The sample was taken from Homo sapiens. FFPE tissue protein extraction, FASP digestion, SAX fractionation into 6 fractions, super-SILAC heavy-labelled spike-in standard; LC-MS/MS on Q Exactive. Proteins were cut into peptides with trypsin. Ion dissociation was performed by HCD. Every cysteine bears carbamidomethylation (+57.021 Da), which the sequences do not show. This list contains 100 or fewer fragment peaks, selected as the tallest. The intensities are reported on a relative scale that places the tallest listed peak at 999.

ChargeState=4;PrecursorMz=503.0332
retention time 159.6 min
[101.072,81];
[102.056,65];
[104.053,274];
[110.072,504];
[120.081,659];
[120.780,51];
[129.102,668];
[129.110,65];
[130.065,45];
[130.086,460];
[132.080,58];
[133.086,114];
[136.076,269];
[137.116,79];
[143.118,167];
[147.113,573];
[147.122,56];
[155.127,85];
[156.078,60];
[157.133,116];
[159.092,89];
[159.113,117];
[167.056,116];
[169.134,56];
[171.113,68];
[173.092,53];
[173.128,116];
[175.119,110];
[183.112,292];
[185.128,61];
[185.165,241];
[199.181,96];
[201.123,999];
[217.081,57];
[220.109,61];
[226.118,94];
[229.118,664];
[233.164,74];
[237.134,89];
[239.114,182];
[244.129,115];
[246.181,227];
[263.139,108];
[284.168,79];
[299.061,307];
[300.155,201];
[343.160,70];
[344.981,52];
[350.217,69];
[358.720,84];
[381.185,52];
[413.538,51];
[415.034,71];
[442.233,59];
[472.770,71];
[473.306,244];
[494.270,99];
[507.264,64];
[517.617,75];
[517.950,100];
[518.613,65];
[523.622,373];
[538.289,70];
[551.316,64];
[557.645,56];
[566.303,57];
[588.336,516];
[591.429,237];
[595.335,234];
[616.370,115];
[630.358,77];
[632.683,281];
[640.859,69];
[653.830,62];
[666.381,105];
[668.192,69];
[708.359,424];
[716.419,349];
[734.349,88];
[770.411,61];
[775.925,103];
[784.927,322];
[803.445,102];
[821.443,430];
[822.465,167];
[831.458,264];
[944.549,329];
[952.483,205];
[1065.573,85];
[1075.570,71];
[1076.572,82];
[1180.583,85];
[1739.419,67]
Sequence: LDLVHTAALMLDKN[Deamidated]NLVK (fairly confident)
PTMs: deamidation on N14
Theoretical neutral mass: 2008.1027 Da
Matched intensity: 57%
Bonds covered: 13 of 17
Measured neutral mass: 2008.104 Da
Peak identities: 104.05 (immonium M) | 110.07 (immonium H) | 129.10 (y1-H2O) | 130.09 (y1-NH3) | 147.11 (y1) | 157.13 (internal AL-CO) | 173.09 (internal TA) | 185.13 (internal AL) | 201.12 (a2) | 229.12 (b2) | 237.13 (internal VH) | 239.11 (internal HT) | 244.13 (internal DK) | 246.18 (y2) | 343.16 (internal N[Deamidated]NL) | 350.22 (internal LVH) | 358.72 (y6^2) | 381.19 (internal HTAA) | 472.77 (y8^2) | 473.31 (y4) | 523.62 (y14^3) | 538.29 (y9^2) | 588.34 (y5) | 630.36 (y11^2) | 632.68 (y17^3) | 716.42 (y6) | 775.93 (y14-H2O^2) | 784.93 (y14^2) | 803.45 (b8-H2O) | 821.44 (b8) | 831.46 (y7) | 944.55 (y8) | 1065.57 (b10) | 1075.57 (y9) | 1076.57 (y9 isotope)